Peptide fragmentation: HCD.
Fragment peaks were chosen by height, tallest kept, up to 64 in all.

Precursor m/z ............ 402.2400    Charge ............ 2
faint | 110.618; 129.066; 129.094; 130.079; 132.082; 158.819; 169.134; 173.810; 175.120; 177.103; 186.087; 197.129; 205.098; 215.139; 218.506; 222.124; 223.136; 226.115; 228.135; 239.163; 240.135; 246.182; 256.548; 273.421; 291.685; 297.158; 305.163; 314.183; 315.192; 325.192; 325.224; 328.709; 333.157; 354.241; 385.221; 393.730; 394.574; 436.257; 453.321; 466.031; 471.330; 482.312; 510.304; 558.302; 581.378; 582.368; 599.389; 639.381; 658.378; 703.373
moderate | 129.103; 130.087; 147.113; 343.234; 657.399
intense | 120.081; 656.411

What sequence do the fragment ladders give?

The 2+ precursor at m/z 402.2400 corresponds to a neutral mass of 802.465 Da.

y series, C-terminal end first, starting from the mass of water plus a proton (19.018):
y1 147.113: +128.095 = K
y2 246.182: +99.069 = V
y3 343.234: +97.052 = P
y4 471.330: +128.096 = K
y5 599.389: +128.059 = Q
y6 656.411: +57.022 = G
How far from the last y ion to MH+? 147.06 = F

Series: b; read from: N-terminus; start: a proton (1.007):
b2 205.098: +204.091 = tentatively F + G, order unknown
b3 333.157: +128.059 = Q
b5 558.302: +225.145 = tentatively K + P, order unknown
The last b ion falls 227.16 short of MH+ minus water, which corresponds to tentatively K + V, order unknown

This spectrum was matched to FGQKPVK, which has a computed mass of 802.470 Da.

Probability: 0.90
Annotated peaks: 120.081 is F immonium, 656.411 is y6, 343.234 is y3, 129.103 is y1-H2O, 147.113 is y1, 130.087 is y1-NH3, 328.709 is y6 2+, 205.098 is b2, 325.224 is y3-H2O, 471.330 is y4, 177.103 is a2, 582.368 is y5-NH3, 169.134 is internal PV-CO, 599.389 is y5, 333.157 is b3, 291.685 is y5-NH3 2+, 197.129 is internal PV, 393.730 is precursor-NH3 2+, 639.381 is y6-NH3, 453.321 is y4-H2O, 558.302 is b5, 222.124 is b4-H2O 2+, 186.087 is internal GQ, 246.182 is y2, 314.183 is internal GQK, 305.163 is a3